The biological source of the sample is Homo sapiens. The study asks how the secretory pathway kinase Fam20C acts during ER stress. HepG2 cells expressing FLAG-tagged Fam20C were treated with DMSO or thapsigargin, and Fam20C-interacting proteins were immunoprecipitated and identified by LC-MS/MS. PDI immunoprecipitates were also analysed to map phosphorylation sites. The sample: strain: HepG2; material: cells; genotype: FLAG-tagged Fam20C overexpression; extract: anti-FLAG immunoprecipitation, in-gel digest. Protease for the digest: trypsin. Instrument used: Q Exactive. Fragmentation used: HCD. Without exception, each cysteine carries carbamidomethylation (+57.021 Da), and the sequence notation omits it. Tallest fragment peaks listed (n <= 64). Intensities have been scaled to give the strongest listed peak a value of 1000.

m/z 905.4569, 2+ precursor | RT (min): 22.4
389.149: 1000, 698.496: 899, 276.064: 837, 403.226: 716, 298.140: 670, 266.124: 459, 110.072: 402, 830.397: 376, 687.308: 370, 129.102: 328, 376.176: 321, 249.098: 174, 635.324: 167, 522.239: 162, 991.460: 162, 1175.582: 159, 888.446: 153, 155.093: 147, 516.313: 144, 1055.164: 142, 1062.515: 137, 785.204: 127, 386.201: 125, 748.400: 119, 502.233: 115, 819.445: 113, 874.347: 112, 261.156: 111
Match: HQQQLLASPGSSTVDNK (very likely)
Elemental formula: C75H124N24O28 | Monoisotopic mass: 1808.9017 Da | Precursor error: -1.3 ppm | Explained intensity: 32% | Protein's organism: Homo sapiens | Precursor neutral mass: 1808.899 Da | Residues whose order the peaks leave open: H1-Q2, S8-V14, N16-K17
Marked peaks:
b2	266.124
imm H	110.072
y1-18	129.102
y3	376.176
b2-17	249.098
b5	635.324
b4	522.239
y10	991.460
y12	1175.582
y11	1062.515
b6	748.400
b7	819.445
y2	261.156